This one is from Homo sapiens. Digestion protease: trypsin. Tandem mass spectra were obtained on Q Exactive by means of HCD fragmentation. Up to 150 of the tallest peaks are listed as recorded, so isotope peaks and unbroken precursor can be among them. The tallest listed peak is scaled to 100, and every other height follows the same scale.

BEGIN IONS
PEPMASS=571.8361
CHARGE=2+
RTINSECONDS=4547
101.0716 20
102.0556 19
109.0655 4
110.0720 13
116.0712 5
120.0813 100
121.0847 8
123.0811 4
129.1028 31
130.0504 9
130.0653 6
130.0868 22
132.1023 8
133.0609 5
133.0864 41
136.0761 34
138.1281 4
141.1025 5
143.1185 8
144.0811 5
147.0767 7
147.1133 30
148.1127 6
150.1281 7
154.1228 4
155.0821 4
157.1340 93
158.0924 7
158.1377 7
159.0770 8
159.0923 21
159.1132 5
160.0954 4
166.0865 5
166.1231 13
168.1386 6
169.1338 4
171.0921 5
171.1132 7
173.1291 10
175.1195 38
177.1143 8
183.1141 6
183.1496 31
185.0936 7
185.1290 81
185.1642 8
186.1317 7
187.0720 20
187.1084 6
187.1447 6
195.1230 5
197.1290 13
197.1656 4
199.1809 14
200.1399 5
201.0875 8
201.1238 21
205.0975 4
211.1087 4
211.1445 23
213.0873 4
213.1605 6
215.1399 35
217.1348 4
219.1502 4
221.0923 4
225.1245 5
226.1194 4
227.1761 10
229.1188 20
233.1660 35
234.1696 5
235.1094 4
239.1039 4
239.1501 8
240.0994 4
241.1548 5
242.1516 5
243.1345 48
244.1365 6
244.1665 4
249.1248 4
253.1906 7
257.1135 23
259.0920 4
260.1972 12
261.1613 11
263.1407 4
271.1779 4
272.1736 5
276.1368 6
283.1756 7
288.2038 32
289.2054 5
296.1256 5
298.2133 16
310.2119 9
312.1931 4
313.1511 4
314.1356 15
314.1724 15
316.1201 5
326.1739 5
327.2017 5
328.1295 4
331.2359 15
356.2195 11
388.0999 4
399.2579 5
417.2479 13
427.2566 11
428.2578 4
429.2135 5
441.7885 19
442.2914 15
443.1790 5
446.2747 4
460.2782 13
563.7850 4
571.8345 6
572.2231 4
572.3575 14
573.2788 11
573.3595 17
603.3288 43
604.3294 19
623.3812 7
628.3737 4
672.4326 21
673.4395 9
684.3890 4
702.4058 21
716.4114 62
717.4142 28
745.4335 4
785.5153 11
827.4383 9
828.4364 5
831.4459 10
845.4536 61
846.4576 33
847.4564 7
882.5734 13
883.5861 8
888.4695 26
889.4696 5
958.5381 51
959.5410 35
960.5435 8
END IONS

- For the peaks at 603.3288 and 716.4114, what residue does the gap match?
  The residue matching the gap of 113.0826 is leucine or isoleucine (L/I), residue mass 113.0841.

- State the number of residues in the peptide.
  A total of 9 residues.

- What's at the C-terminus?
  R, arginine.

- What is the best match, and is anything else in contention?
  ALLELWELR (secure, 99%)

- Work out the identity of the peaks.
  imm(E) 102.0556, a2 157.1340, y1-NH3 158.0924, a2 iso1 158.1377, imm(W) 159.0923, imm(W) iso1 160.0954, y1 175.1195, b2 185.1290, b2 iso1 186.1317, y2-NH3 271.1779, y2 288.2038, y2 iso1 289.2054, b3 298.2133, internal LLE 356.2195, y3 417.2479, b4 427.2566, b4 iso1 428.2578, internal ELW 429.2135, prec++ 571.8345, y4 603.3288, y4 iso1 604.3294, y5 716.4114, y5 iso1 717.4142, y6-H2O 827.4383, y6-H2O iso1 828.4364, y6 845.4536, y6 iso1 846.4576, y6 iso2 847.4564, y7 958.5381, y7 iso1 959.5410, y7 iso2 960.5435

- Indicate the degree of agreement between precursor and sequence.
  theoretical_mz=571.8320; error=+7.1 ppm.

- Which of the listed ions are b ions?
  b2, b3 and b4.